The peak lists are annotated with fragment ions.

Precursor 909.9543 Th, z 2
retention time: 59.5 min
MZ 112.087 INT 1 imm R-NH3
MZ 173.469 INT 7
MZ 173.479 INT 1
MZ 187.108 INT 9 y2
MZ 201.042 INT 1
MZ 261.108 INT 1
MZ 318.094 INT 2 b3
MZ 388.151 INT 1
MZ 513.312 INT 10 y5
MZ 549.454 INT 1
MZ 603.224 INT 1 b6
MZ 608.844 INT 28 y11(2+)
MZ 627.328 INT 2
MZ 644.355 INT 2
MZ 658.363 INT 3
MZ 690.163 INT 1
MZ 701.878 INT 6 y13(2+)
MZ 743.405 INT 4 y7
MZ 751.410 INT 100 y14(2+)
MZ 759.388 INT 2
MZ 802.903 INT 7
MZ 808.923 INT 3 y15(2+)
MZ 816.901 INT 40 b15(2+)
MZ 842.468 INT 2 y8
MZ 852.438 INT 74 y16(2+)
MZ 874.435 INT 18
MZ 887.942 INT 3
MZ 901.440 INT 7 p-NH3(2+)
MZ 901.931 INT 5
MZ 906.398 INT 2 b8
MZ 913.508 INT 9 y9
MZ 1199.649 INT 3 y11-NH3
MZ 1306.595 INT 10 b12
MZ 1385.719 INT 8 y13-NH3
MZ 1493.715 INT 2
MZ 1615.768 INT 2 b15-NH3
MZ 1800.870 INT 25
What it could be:
* DSDVGEFRAVTELGRPA (99%)
Modifications: none | Formula: C77H123N23O28 | Theoretical neutral mass: 1817.8908 Da | Error: +1.8 ppm | Bond coverage: 10 of 16 | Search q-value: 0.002 | From protein: HLA class II histocompatibility antigen, DP beta 1 chain (HLA-DPB1, P04440) | Residues: 68-84 | Measured neutral mass: 1817.894 Da | Stretches of unproven order: G5-E6, F7-R8, T11-E12, L13-R15, P16-A17

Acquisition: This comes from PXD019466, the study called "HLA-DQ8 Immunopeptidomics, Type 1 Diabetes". Sample source (organism): Homo sapiens. Experimental condition: material: B lymphoblastoid cells (EBV-transformed), HLA-DQ8 immunopurified peptides; extract: anti-HLA-DQ immunoaffinity, acid elution. The analysis was done without digesting the sample with a protease. Source instrument: Orbitrap Fusion.